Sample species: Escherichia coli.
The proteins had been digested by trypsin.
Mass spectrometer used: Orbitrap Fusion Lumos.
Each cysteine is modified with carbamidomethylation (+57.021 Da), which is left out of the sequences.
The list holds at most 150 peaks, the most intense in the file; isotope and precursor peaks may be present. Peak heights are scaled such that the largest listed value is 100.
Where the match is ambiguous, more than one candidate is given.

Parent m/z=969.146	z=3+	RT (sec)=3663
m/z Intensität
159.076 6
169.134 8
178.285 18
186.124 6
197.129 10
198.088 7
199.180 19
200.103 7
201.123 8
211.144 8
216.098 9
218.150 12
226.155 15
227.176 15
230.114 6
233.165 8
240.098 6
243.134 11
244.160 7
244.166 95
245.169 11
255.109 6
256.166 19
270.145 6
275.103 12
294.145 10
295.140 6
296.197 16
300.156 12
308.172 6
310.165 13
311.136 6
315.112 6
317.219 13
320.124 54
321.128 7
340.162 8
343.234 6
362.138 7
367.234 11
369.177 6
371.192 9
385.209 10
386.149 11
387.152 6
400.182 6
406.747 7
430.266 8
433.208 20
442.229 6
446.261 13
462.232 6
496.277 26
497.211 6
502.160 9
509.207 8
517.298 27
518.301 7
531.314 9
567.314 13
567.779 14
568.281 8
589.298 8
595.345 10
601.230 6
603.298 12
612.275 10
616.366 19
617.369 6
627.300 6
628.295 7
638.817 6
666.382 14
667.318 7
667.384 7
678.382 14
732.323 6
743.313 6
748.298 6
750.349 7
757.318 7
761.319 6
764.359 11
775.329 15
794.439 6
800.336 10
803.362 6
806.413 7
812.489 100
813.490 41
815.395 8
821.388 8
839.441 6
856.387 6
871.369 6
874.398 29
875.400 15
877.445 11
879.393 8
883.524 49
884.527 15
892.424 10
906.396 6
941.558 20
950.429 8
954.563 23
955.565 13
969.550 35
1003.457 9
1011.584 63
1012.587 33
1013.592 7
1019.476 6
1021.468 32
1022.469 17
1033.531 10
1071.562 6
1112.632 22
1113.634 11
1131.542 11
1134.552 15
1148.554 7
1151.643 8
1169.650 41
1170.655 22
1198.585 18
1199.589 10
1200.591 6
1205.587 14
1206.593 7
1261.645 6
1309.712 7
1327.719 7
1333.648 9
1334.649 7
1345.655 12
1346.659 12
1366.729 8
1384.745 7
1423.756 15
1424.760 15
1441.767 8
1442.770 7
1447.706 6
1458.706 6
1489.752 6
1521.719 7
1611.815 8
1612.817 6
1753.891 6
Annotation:
218.150 → y2 +AK
317.219 → y3 +V
446.261 → y4 +E
517.298 → y5 +A
616.366 → y6 +V
812.489 → y8 +PV
406.747 → y8^2
883.524 → y9 +A
954.563 → y10 +A
1011.584 → y11 +G
1112.632 → y12 +T
1169.650 → y13 +G
1327.719 → y15 +GT
1384.745 → y16 +G
1441.767 → y17 +G
256.166 → b3 +AAL
385.209 → b4 +E
442.229 → b5 +G
628.295 → b7 +AD
775.329 → b8 +M[Oxidation]
874.398 → b9 +V
1021.468 → b10 +F
1134.552 → b11 +I
1205.587 → b12 +A
1333.648 → b14 +AG
1521.719 → b16 +MG
201.123 → y2-17
1151.643 → y13-18
1309.712 → y15-18
1366.729 → y16-18
1423.756 → y17-18
1611.815 → y19-18
806.413 → y19-18^2
1753.891 → y21-18
877.445 → y21-18^2
757.318 → b8-18
856.387 → b9-18
1003.457 → b10-18
159.076 → internal GT
169.134 → internal PV-28
197.129 → internal PV
198.088 → internal GGT-18
200.103 → internal AAG
216.098 → internal GGT
230.114 → internal TGA
243.134 → internal LE
296.197 → internal PVV
300.156 → internal LEG
362.138 → internal DM[Oxidation]V
367.234 → internal APVV
371.192 → internal ALEG
496.277 → internal PVVAE
509.207 → internal DM[Oxidation]VF
595.345 → internal PVVAEV
518.301 → y5 M+1
617.369 → y6 M+1
813.490 → y8 M+1
875.400 → b9 M+1
884.527 → y9 M+1
955.565 → y10 M+1
1012.587 → y11 M+1
1013.592 → y11 M+2
1022.469 → b10 M+1
1113.634 → y12 M+1
1170.655 → y13 M+1
1206.593 → b12 M+1
1334.649 → b14 M+1
1424.760 → y17-18 M+1
1442.770 → y17 M+1
1612.817 → y19-18 M+1
Proposed peptide: AALEGADM[Oxidation]VFIAAGMGGGTGTGAAPVVAEVAK, 90%
Calculated monoisotopic mass: 2904.4361 Da
Matched intensity: 55%
Backbone bonds with an ion: 24 of 31
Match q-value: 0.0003
Species: Escherichia coli
Neutral mass: 2904.416 Da
Order taken from the database: A1-L3, A6-D7, A13-G14, G18-T19, P25-V26, A31-K32